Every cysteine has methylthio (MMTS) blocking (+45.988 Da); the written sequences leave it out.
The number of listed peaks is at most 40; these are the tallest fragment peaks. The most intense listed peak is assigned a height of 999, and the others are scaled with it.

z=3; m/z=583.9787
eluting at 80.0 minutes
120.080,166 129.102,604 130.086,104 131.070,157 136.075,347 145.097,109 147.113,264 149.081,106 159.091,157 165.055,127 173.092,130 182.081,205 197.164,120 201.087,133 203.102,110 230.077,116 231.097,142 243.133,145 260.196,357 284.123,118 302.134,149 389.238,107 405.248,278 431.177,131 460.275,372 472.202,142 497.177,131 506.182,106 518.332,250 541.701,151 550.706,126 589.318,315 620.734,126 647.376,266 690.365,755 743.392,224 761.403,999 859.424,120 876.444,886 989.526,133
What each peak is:
y1 +K	147.11
y2 +L	260.20
y3 +E	389.24
y4 +A	460.28
y5 +E	589.32
y6 +T	690.37
y7 +A	761.40
b3 +KYI	405.25
b4 +L	518.33
b5 +E	647.38
b7 +ND	876.44
b8 +L	989.53
y1-H2O	129.10
y1-NH3	130.09
y7-H2O	743.39
b7-NH3	859.42
int. AT-CO	145.10
int. AT	173.09
int. EA	201.09
int. TE-CO	203.10
int. ND	230.08
int. TE	231.10
int. LE	243.13
int. ATE-H2O	284.12
int. ATE	302.13
int. TEAE	431.18
int. LEND	472.20
immonium Y	136.08
Best match: KYILENDLATEAELK
Conf.: very high
Lower-ranked matches: nothing close
PTMs: none
Molecular formula: C78H128N18O27
Error: -3.1 ppm
Intensity explained: 82%
Bonds covered: 11 of 14
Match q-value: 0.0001
Protein match: Pyruvate dehydrogenase E1 component subunit alpha (AXG93_1052s1020, A0A176VU04)
Precursor neutral mass: 1748.914 Da
Residues whose order the peaks leave open: K1-I3, N6-D7

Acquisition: This one is from Marchantia polymorpha. Protease used: trypsin. Spectra from Orbitrap Exploris 480, fragmentation method HCD.